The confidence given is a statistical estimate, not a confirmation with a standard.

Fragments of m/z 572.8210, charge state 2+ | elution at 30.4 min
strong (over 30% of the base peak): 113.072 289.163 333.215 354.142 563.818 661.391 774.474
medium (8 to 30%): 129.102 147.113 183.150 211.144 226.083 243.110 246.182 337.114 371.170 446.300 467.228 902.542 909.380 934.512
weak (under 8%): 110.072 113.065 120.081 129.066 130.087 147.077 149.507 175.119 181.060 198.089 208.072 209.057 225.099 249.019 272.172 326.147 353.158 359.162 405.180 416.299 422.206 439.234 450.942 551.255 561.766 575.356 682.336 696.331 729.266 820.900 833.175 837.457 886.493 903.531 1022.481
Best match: QNQISQISVK [99%]
Modifications: none | Chemical formula: C48H85N15O17 | Calculated mass: 1143.6248 Da | Error: +2.3 ppm | Source protein: Leucine-rich repeat-containing protein 57 (LRRC57, Q8N9N7) | Observed mass: 1143.627 Da | Residues whose order the peaks leave open: Q1-N2, S5-Q6
Peak assignments:
ion	m/z
y6+	661.391
b3-NH3+	354.142
y7+	774.474
p-H2O++	563.818
y3+	333.215
b2-NH3+	226.083
y1+	147.113
b2+	243.110
y4+	446.300
y8+	902.542
b4-NH3+	467.228
y2+	246.182
y1-H2O+	129.102
b3+	371.170
b2-H2O+	225.099
b3-H2O+	353.158
y1-NH3+	130.087

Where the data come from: The sample was taken from Homo sapiens. Precursors were fragmented using HCD.